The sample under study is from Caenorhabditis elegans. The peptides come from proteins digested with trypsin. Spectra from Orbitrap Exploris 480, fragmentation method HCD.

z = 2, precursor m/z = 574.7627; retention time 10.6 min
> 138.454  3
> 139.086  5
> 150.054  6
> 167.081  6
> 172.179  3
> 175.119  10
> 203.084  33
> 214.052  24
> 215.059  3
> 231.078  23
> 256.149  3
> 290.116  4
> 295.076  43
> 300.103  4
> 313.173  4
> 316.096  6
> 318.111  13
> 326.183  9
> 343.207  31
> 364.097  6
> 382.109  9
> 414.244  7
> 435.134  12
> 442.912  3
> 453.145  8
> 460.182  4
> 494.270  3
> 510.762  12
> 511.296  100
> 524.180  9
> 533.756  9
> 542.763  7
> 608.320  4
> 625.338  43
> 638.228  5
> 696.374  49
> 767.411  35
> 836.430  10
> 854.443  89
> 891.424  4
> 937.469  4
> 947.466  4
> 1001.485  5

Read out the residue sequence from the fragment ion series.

The precursor ion (m/z 574.7627, charge 2+) has a neutral mass of 1147.511 Da.

y series, reading in from the C-terminus, initial value water plus a proton (19.018):
y1 175.119: +156.101 = R
y3 343.207: +168.088 = a gap that fits A + P (order open)
y4 414.244: +71.037 = A
y5 511.296: +97.052 = P
y6 625.338: +114.042 = N
y7 696.374: +71.036 = A
y8 767.411: +71.037 = A
y9 854.443: +87.032 = S
y10 1001.485: +147.042 = M(+15.99)
From the last y ion up to MH+: 147.03 = M(+15.99)

b series, read from the N-terminus, beginning at a proton (1.007):
b2 295.076: +294.069 = tentatively M(+15.99) + M(+15.99)
b3 382.109: +87.033 = S
b4 453.145: +71.036 = A
b5 524.180: +71.035 = A
b6 638.228: +114.048 = N

Reading, N- to C-terminus: M[+15.9949]M[+15.9949]SAANPA{168.088}R (unresolved stretches are given as masses).

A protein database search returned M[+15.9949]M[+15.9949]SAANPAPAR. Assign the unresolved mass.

Gap 168.088 -> PA (168.090)
Its calculated mass is 1147.511 Da, and the precursor gives 1147.511.

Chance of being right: 99%
Assignments: 511.296 y5, 854.443 y9, 696.374 y7, 625.338 y6, 295.076 b2, 767.411 y8, 343.207 y3, 231.078 b2-CH4SO, 318.111 b3-CH4SO, 435.134 b4-H2O, 836.430 y9-H2O, 175.119 y1, 382.109 b3, 524.180 b5, 326.183 y3-NH3, 453.145 b4, 542.763 prec-CH4SO++, 414.244 y4, 364.097 b3-H2O, 638.228 b6, 1001.485 y10, 460.182 b5-CH4SO, 313.173 y6++, 256.149 y5++, 494.270 y5-NH3